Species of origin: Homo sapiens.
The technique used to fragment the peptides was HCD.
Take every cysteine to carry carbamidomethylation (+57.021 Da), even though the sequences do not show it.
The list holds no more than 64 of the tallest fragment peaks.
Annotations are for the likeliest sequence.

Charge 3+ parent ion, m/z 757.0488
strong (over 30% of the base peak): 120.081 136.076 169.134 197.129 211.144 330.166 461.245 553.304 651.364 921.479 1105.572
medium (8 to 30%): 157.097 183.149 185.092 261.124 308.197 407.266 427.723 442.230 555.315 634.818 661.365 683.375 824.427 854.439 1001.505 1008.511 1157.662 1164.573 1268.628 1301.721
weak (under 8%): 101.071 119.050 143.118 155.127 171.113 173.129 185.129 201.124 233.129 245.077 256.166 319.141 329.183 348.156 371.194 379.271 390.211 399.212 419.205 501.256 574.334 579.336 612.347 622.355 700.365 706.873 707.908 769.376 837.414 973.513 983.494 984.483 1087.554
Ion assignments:
immonium Q	101.071
immonium F	120.081
immonium Y	136.076
int(PS-28)	157.097
a2	171.113
int(SI-28)	173.129
int(PS)	185.092
int(AI)	185.129
int(SI)	201.124
int(YP-28)	233.129
int(AAI)	256.166
int(YP)	261.124
int(NGF)	319.141
int(YPS)	348.156
b4	371.194
y3	390.211
b5	442.230
y4	461.245
b6	555.315
y5	574.334
y11^2	634.818
y6	661.365
b7	683.375
y7	824.427
b9-17	837.414
b9	854.439
y8	921.479
a10	973.513
b10-18	983.494
b10-17	984.483
b10	1001.505
y9	1008.511
y10-18	1087.554
y10	1105.572
b11	1164.573
y11	1268.628
Rank 1: PTTAAIQNGFYPSPYSIATNR, probability 99%
Molecular formula: C102H153N27O32
Calculated monoisotopic mass: 2268.1175 Da
Precursor mass error: +3.1 ppm
Matched intensity: 61%
Bonds covered: 14 of 20
Species: Homo sapiens
Precursor neutral mass: 2268.125 Da